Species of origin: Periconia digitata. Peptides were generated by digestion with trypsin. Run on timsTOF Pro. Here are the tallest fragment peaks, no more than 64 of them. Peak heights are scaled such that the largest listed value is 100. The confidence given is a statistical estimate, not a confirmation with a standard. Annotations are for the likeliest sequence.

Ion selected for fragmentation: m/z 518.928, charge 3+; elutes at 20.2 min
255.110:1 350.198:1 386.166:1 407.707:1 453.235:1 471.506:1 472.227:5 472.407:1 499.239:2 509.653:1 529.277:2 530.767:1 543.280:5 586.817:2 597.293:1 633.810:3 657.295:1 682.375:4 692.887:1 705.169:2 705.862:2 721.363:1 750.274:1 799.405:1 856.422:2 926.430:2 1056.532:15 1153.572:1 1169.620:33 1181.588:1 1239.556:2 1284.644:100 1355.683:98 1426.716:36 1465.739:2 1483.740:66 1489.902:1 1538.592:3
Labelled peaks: {"543.280": "y(5)", "350.198": "y(6)++", "407.707": "y(7)++", "472.227": "y(8)++", "1056.532": "y(9)", "1169.620": "y(10)", "1284.644": "y(11)", "1355.683": "y(12)", "1426.716": "y(13)", "1483.740": "y(14)", "386.166": "b(5)", "499.239": "b(6)", "926.430": "y(8)-NH3", "633.810": "y(11)-H2O++", "1465.739": "y(14)-H2O"}
Likeliest peptide: AGAADLLEDRPAAER (prob. 99%)
Mods: none | Share of listed intensity explained: 91% | Protein: Uncharacterized protein (PDIGIT_LOCUS780, A0A9W4XDI3) | Residues: 71-85 | Species: Periconia digitata | Observed mass: 1553.762 Da | Order not shown by the fragments: P11-R15